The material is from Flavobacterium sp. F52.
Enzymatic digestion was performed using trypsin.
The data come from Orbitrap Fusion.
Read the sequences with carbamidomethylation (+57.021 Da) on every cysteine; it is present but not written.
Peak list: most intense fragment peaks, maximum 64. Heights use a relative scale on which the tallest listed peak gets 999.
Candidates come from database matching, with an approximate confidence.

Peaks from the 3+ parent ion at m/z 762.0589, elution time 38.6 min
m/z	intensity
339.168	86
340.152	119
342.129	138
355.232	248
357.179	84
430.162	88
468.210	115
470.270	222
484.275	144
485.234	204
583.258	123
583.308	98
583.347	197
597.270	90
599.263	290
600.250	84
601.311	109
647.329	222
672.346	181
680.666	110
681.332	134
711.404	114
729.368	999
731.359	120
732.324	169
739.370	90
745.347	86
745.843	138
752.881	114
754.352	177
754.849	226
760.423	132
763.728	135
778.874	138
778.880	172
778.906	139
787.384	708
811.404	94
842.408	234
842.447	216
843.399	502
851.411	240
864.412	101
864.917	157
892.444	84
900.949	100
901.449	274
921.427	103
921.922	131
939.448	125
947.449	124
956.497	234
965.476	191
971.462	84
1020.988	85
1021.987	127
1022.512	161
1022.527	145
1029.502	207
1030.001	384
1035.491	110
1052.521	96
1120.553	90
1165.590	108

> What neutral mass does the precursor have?
Taking the proton mass 1.00728 off the m/z and then multiplying by 3 gives 2283.155 Da.

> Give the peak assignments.
342.129 int PDE; 355.232 b3; 470.270 y4; 484.275 b4; 485.234 int QEVQ; 583.347 b5; 601.311 y5; 672.346 y6; 711.404 b6; 729.368 y7; 778.874 y14-NH3++; 787.384 y14++; 842.408 y15-H2O++; 842.447 y8; 851.411 y15++; 892.444 y16-NH3++; 900.949 y16++; 956.497 y9; 965.476 y17++; 1020.988 y18-NH3++; 1029.502 y18++; 1030.001 y18++ 13C; 1035.491 b9-NH3; 1052.521 b9

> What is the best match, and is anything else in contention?
IIQEVQPDEIYNLGAMSHVK
Confidence: firm, 99%

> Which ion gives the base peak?
m/z 729.368 corresponds to y7, i.e. the last 7 residues (GAMSHVK), charge 1+.

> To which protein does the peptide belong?
GDP-mannose 4,6-dehydratase (gmd, A0ABY0LZW3, Flavobacterium anhuiense), residues 73 to 92.